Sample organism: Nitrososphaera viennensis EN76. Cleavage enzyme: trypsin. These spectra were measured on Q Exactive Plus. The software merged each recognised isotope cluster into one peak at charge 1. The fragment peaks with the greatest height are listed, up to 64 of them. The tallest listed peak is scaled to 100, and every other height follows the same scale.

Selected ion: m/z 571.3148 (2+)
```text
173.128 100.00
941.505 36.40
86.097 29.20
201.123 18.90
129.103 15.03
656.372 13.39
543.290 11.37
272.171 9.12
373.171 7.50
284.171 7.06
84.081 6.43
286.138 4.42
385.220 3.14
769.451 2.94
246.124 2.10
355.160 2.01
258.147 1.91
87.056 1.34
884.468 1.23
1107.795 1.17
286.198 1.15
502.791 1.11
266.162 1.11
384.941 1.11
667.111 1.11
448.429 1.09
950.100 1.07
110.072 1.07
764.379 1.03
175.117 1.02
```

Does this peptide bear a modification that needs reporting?
No, none to report.

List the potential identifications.
- SIGDIISATHK | 99%

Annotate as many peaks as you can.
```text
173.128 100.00 [a2]
941.505 36.40 [y9]
86.097 29.20 [immonium L/I]
201.123 18.90 [b2]
129.103 15.03 [y1-18]
656.372 13.39 [y6]
543.290 11.37 [y5]
272.171 9.12 [?]
373.171 7.50 [b4]
284.171 7.06 [y2]
84.081 6.43 [immonium K-17]
286.138 4.42 [internal-IGD]
385.220 3.14 [y3]
769.451 2.94 [y7]
246.124 2.10 [?]
355.160 2.01 [b4-18]
258.147 1.91 [b3]
87.056 1.34 [?]
884.468 1.23 [?]
1107.795 1.17 [?]
286.198 1.15 [?]
502.791 1.11 [?]
266.162 1.11 [y2-18]
384.941 1.11 [?]
667.111 1.11 [?]
448.429 1.09 [?]
950.100 1.07 [?]
110.072 1.07 [immonium H]
764.379 1.03 [?]
175.117 1.02 [?]
```